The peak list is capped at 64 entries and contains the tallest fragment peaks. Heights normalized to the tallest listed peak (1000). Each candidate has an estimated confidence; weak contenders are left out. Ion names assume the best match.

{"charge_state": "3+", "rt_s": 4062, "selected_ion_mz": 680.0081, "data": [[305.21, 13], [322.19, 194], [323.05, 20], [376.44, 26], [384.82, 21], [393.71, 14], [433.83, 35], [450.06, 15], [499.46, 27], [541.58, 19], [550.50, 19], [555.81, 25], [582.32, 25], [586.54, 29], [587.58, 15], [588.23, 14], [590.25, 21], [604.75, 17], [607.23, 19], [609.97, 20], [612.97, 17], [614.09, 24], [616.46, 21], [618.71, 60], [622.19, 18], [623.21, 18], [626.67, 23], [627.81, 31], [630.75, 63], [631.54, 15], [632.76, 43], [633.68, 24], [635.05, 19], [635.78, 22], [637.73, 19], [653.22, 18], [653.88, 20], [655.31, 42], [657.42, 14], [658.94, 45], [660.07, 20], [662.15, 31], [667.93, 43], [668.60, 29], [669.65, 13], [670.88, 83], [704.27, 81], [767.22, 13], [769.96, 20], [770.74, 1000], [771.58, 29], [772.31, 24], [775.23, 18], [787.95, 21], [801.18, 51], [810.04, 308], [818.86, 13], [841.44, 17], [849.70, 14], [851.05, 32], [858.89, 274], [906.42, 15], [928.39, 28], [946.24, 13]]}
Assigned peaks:
322.19,y2 +FR
704.27,y6
928.39,y8 +SH
770.74,y13++
555.81,b7++
858.89,b13++
670.88,y12-H2O++
582.32,b3-H3PO4
384.82,b5-H3PO4++
618.71,b9-H3PO4++
810.04,b13-H3PO4++
Proposed sequence: [TMT6plex]-RLT[Phospho]ADMISHPLGDFR (90%) / [TMT6plex]-RLTADMIS[Phospho]HPLGDFR (5%)
The doubt is over which residue is modified.
Elemental formula: C83[13C]4H142N24[15N]O27PS
Calculated mass: 2037.0070 Da
Precursor error: -2.2 ppm
Intensity explained: 63%
Bond coverage: 4 of 14
Protein: Cdc42 effector protein 1 (CDC42EP1, Q00587)
Location: 32-46
Species: Homo sapiens
Precursor neutral mass: 2037.002 Da
Residues whose order the peaks leave open: R1-L2, T3-I7, S8-H9, P10-D13, F14-R15

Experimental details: The biological source of the sample is Homo sapiens. Experimental condition: strain: HEK293T; material: cells; extract: phosphopeptide enrichment (Fe-NTA); fraction: 6. enzyme=trypsin. Acquired on Orbitrap Fusion Lumos with CID. Fragment tolerance: 0.5 m/z.